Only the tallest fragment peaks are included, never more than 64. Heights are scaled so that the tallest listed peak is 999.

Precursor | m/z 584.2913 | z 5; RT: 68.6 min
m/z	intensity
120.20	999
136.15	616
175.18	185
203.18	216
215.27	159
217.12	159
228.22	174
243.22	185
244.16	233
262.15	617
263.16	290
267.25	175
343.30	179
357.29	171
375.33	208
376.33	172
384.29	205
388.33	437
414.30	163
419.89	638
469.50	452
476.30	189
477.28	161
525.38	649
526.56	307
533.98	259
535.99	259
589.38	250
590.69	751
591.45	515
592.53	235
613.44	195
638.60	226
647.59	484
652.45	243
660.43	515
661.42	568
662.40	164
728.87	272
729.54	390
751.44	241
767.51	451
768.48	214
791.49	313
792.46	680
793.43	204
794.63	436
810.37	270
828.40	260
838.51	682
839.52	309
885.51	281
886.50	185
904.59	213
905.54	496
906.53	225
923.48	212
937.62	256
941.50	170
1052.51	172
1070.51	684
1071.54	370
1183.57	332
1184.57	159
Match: DGTTHQTSLELFMYLNEVAGK[Carbamidomethyl]HGVGR
Reliability: 0.70
Peak labels:
120.20,F immonium
1070.51,b10
838.51,y8
525.38,y5
419.89,y8(2+)
136.15,Y immonium
647.59,y12(2+)
469.50,y9(2+)
767.51,y7
388.33,y4
794.63,y14(2+)
1071.54,b10 iso1
1183.57,b11
839.52,y8 iso1
526.56,y5 iso1
728.87,y13(2+)
810.37,b8-H2O
828.40,b8
535.99,b10(2+)
533.98,y10(2+)
937.62,y9
768.48,y7 iso1
923.48,b9-H2O
384.29,y7(2+)
175.18,y1
1052.51,b10-H2O
357.29,b4-H2O
941.50,b9
1184.57,b11 iso1

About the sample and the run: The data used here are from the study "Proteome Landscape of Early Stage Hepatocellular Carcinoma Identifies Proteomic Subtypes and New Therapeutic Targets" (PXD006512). organism=Homo sapiens. Enzyme: trypsin. The measurements used Orbitrap Fusion as the mass spectrometer and HCD for fragmentation. Fragment m/z values are accurate only to about 0.5.